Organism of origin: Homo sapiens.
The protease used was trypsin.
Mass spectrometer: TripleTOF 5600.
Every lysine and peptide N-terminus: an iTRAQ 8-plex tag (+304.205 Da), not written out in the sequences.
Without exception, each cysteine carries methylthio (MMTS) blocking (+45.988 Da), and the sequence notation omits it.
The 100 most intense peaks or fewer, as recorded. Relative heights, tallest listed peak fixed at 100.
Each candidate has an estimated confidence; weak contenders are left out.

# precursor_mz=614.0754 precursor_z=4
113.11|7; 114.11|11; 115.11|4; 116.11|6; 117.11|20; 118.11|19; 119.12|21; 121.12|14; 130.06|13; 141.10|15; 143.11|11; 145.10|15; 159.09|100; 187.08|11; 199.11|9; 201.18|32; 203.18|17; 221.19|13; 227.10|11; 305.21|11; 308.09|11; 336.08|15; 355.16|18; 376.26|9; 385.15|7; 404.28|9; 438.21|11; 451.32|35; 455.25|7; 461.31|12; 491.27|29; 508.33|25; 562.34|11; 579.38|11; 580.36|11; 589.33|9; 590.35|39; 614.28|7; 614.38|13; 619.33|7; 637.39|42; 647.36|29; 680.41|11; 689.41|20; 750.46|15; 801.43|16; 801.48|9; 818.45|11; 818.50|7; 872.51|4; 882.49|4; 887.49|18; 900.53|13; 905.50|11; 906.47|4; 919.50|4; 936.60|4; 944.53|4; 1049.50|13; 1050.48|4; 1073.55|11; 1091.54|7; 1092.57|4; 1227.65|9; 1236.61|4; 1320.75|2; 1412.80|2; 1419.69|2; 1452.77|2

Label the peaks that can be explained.
y1 = 451.32, y2 = 508.33, y3 = 579.38, y4 = 680.41, b1 = 404.28, b2 = 461.31, b3 = 590.35, b4 = 647.36, b6 = 801.43, b7 = 900.53, b8 = 1049.50, b11 = 1419.69, y6-H2O = 919.50, b7-H2O = 882.49, a3 = 562.34, PE internal = 227.10, CW-CO internal = 308.09, CW internal = 336.08, PEQ internal = 355.16, Imm-W = 159.09, reporter = 113.11, reporter = 114.11, reporter = 115.11, reporter = 116.11, reporter = 117.11, reporter = 118.11, reporter = 119.12, reporter = 121.12

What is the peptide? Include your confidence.
VGEGPGVCWLAPEQTAGK
Assignment confidence: firm
Next best: n/a

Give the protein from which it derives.
Aminopeptidase B (RNPEP, Q9H4A4), residues 144 to 161.